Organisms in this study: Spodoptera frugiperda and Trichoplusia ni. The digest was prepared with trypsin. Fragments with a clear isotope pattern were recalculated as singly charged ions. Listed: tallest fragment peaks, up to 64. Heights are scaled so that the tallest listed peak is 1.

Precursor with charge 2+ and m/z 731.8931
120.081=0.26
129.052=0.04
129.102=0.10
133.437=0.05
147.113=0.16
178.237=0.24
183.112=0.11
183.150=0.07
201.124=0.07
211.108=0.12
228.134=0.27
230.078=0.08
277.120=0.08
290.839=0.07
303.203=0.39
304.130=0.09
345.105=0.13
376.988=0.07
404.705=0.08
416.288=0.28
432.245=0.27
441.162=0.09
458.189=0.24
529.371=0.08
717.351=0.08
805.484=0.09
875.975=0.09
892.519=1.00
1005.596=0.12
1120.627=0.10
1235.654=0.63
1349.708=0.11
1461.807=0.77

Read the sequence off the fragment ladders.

The precursor at m/z 731.8931, charge 2+, has a neutral mass of 1461.772 Da.

Starting from water plus a proton (19.018), the y series reads from the C-terminus:
y1 147.113: +128.095 = K
y? 303.203: +156.090 = a mass that would fit R, or G + V
y? 416.288: +113.085 = L/I
y? 529.371: +113.083 = L/I
y? 805.484: +276.113 = a mass that would fit E + F
y? 892.519: +87.035 = S
y? 1005.596: +113.077 = L/I
y? 1120.627: +115.031 = D
y? 1235.654: +115.027 = D
y? 1349.708: +114.054 = N
Step from the last y ion to MH+: 113.07 = L/I

b series, read from the N-terminus, beginning at a proton (1.007):
b2 228.134: +227.127 = a mass that would fit A + R, or L/I + N, or Q + V
b4 458.189: +230.055 = maybe D + D

Together the steps give LNDDLS(276.113 Da)LL(156.090 Da)K, with each open stretch written as its mass. Mass does not tell L from I, so L stands for either.

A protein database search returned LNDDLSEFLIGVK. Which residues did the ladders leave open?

The gap of 276.113 is EF, calculated 276.111.
The gap of 156.090 is GV, calculated 156.090.
Its calculated mass is 1461.772 Da, and the precursor gives 1461.772.

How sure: 0.99
Marked peaks:
147.113: y1
303.203: y3
416.288: y4
529.371: y5
805.484: y7
892.519: y8
1005.596: y9
1120.627: y10
1235.654: y11
1349.708: y12
228.134: b2
458.189: b4
129.102: y1-H2O
211.108: b2-NH3
441.162: b4-NH3
183.112: LS-H2O internal
201.124: LS internal
230.078: ND internal
277.120: EF internal
345.105: NDD internal
120.081: imm. F